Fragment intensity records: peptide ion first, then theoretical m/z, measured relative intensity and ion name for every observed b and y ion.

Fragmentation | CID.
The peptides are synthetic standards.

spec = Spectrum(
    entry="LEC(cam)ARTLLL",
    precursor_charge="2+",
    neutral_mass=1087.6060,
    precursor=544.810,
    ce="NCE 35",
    mz=[243.1339, 245.1860, 315.6550, 358.2700, 366.1789, 403.1646, 422.7209, 423.7469, 459.3177, 474.2017, 479.2629, 488.2682, 615.4188, 630.3028, 686.4559, 731.3505, 844.4346, 846.4866, 957.5186, 975.5292],
    intensity=[112, 155, 2, 24, 6, 48, 193, 72, 21, 16, 999, 30, 45, 82, 72, 30, 400, 310, 121, 10],
    assignment=["b2", "y2", "b5++", "y3", "b6++", "b3", "b7++", "y7++", "y4", "b4", "b8++", "y8++", "y5", "b5", "y6", "b6", "b7", "y7", "b8", "y8"]
)

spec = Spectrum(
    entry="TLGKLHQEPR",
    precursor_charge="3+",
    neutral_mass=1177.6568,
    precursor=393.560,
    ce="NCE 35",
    mz=[136.5895, 175.1190, 201.1108, 215.1390, 257.1734, 265.1401, 272.1605, 272.1717, 325.7029, 333.6695, 389.7321, 390.2116, 400.2554, 401.2143, 454.2534, 454.2591, 482.7698, 502.7798, 513.3395, 529.2729, 539.3118, 650.3984, 666.3318, 779.4158, 964.5323],
    intensity=[1, 5, 1, 70, 4, 8, 92, 92, 9, 9, 1, 1, 1, 6, 56, 56, 999, 1, 3, 27, 64, 11, 8, 9, 1],
    assignment=["y2++", "y1", "y3++", "b2", "b5++", "y4++", "b3", "y2", "b6++", "y5++", "b7++", "y6++", "b4", "y3", "b8++", "y7++", "y8++", "b9++", "b5", "y4", "y9++", "b6", "y5", "y6", "y8"]
)

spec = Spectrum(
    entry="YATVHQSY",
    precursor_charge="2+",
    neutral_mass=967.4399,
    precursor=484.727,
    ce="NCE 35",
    mz=[182.0812, 235.1077, 269.1132, 317.1532, 336.1554, 350.6743, 367.6770, 394.1903, 397.1718, 403.1956, 435.2238, 534.2307, 572.2827, 633.2991, 700.3413, 734.3468, 787.3734, 805.3839],
    intensity=[105, 579, 56, 2, 55, 3, 48, 395, 40, 60, 10, 88, 38, 112, 58, 999, 226, 74],
    assignment=["y1", "b2", "y2", "y5++", "b3", "b6++", "y6++", "b7++", "y3", "y7++", "b4", "y4", "b5", "y5", "b6", "y6", "b7", "y7"]
)

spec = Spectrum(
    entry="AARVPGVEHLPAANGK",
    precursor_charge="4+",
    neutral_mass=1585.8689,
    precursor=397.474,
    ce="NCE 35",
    mz=[143.0815, 147.1128, 150.0949, 195.1108, 199.6292, 204.1343, 248.1555, 269.8206, 276.6663, 279.1557, 299.1826, 306.5032, 318.1772, 326.2005, 335.6978, 344.1979, 345.8576, 389.2143, 390.7218, 398.2510, 400.2279, 404.2272, 423.9069, 430.2385, 459.2512, 460.2514, 468.7485, 482.2722, 495.3038, 505.9512, 515.7933, 518.2827, 546.7935, 552.3253, 557.3042, 564.3196, 595.3198, 599.8382, 635.3568, 651.3937, 670.3882, 692.3782, 758.4232, 780.4363, 917.4952, 1030.5792],
    intensity=[42, 59, 5, 24, 26, 15, 81, 77, 91, 761, 194, 68, 58, 118, 63, 281, 80, 974, 66, 5, 6, 26, 41, 21, 999, 225, 202, 513, 44, 366, 711, 186, 420, 70, 404, 8, 163, 114, 29, 13, 14, 4, 1, 26, 3, 1],
    assignment=["b2", "y1", "b3++", "y4++", "b4++", "y2", "b5++", "y8+++", "b6++", "y6++", "b3", "b9+++", "y3", "b7++", "y7++", "b10+++", "y10+++", "y4", "b8++", "b4", "b12+++", "y8++", "b13+++", "y13+++", "b9++", "y5", "y9++", "y14+++", "b5", "y15+++", "b10++", "y10++", "y11++", "b6", "y6", "b11++", "y12++", "b12++", "b13++", "b7", "y7", "b14++", "y15++", "b8", "b9", "b10"]
)

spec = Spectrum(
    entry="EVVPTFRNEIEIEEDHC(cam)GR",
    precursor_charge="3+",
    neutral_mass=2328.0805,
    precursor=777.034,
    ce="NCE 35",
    mz=[229.1183, 232.1404, 265.1186, 322.6321, 328.1867, 387.1534, 392.1711, 425.2395, 451.6747, 472.2534, 508.2167, 526.2871, 529.2300, 536.7747, 572.7380, 593.3168, 629.2800, 644.2569, 657.8381, 673.3555, 693.8013, 714.3801, 750.8228, 773.2995, 828.8734, 829.4567, 843.4227, 900.9362, 902.3421, 902.4076, 943.4996, 1015.4261, 1072.5422, 1100.5262, 1144.4688, 1185.6262, 1257.5529, 1314.6688, 1386.5955, 1427.7529, 1500.6383, 1556.7955, 1685.8381, 1800.8650],
    intensity=[124, 65, 169, 53, 101, 137, 331, 13, 152, 3, 480, 35, 965, 57, 259, 19, 266, 470, 180, 41, 49, 90, 114, 25, 127, 127, 66, 34, 999, 999, 40, 578, 135, 90, 346, 127, 25, 273, 4, 55, 11, 38, 27, 79],
    assignment=["b2", "y2", "y4++", "y5++", "b3", "y6++", "y3", "b4", "y7++", "b8++", "y8++", "b5", "y4", "b9++", "y9++", "b10++", "y10++", "y5", "b11++", "b6", "y11++", "b12++", "y12++", "y6", "y13++", "b7", "b14++", "b15++", "y7", "y14++", "b8", "y8", "b9", "y18++", "y9", "b10", "y10", "b11", "y11", "b12", "y12", "b13", "b14", "b15"]
)

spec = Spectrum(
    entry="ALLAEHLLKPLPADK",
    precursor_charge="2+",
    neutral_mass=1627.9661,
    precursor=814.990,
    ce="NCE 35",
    mz=[262.1397, 298.2125, 333.1768, 369.2496, 430.2296, 431.2633, 441.2764, 495.3108, 498.2922, 543.3137, 566.3478, 600.3792, 630.8691, 635.3511, 640.3665, 648.9055, 666.3877, 684.4241, 722.9297, 741.9376, 748.4352, 768.4614, 779.4718, 861.5193, 881.5455, 989.6143, 994.6295, 1086.6670, 1131.6885, 1199.7511, 1260.7311, 1296.8038, 1331.7682, 1367.8409, 1444.8522, 1482.8679],
    intensity=[44, 39, 29, 27, 525, 115, 5, 24, 43, 30, 150, 12, 75, 270, 638, 22, 195, 55, 250, 999, 600, 412, 44, 648, 376, 345, 260, 24, 283, 529, 74, 14, 54, 36, 15, 49],
    assignment=["y2", "b3", "y3", "b4", "y4", "b8++", "y8++", "b9++", "b5", "y5", "y10++", "b11++", "y11++", "b6", "y6", "b12++", "y12++", "b13++", "y13++", "b14++", "b7", "y7", "y14++", "b8", "y8", "b9", "y9", "b10", "y10", "b11", "y11", "b12", "y12", "b13", "y13", "b14"]
)

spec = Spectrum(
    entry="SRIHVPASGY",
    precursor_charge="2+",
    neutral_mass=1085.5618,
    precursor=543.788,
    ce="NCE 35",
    mz=[182.0812, 239.1026, 244.1404, 297.1795, 326.1347, 345.7059, 357.2245, 381.2245, 397.1718, 424.7405, 453.2512, 494.2245, 494.2834, 500.2722, 593.2930, 593.3518, 690.4045, 730.3519, 761.4417, 843.4359, 848.4737, 905.4952],
    intensity=[30, 14, 11, 13, 46, 36, 10, 83, 13, 81, 127, 866, 866, 2, 999, 999, 12, 9, 55, 8, 12, 12],
    assignment=["y1", "y2", "b2", "b5++", "y3", "b6++", "b3", "b7++", "y4", "b8++", "b9++", "y5", "b4", "y9++", "y6", "b5", "b6", "y7", "b7", "y8", "b8", "b9"]
)

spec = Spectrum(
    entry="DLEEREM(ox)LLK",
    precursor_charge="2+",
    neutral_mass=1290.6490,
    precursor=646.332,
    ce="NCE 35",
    mz=[229.1183, 260.1969, 322.1559, 325.1831, 358.1609, 373.2809, 403.2336, 460.1949, 467.7549, 487.2035, 516.7369, 520.3163, 532.2762, 573.2790, 588.8183, 649.3589, 772.3472, 805.4600, 919.3826, 934.5026, 1032.4667, 1063.5452, 1145.5507, 1176.6293],
    intensity=[35, 131, 17, 4, 116, 60, 65, 147, 243, 260, 295, 180, 219, 230, 999, 18, 222, 125, 179, 103, 285, 59, 465, 8],
    assignment=["b2", "y2", "b5++", "y5++", "b3", "y3", "y6++", "b7++", "y7++", "b4", "b8++", "y4", "y8++", "b9++", "y9++", "y5", "b6", "y6", "b7", "y7", "b8", "y8", "b9", "y9"]
)

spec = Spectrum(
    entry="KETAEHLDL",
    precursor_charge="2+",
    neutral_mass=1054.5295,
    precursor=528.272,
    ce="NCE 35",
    mz=[247.1288, 249.1396, 258.1448, 280.1397, 348.6692, 359.1925, 360.2129, 405.2112, 430.2296, 462.7247, 464.2245, 497.2718, 559.2722, 626.3144, 696.3311, 697.3515, 798.3992, 809.4152, 924.4421, 927.4418],
    intensity=[107, 4, 27, 1, 181, 22, 50, 241, 27, 999, 28, 195, 68, 44, 291, 133, 148, 169, 20, 186],
    assignment=["y2", "y4++", "b2", "b5++", "b6++", "b3", "y3", "b7++", "b4", "b8++", "y8++", "y4", "b5", "y5", "b6", "y6", "y7", "b7", "b8", "y8"]
)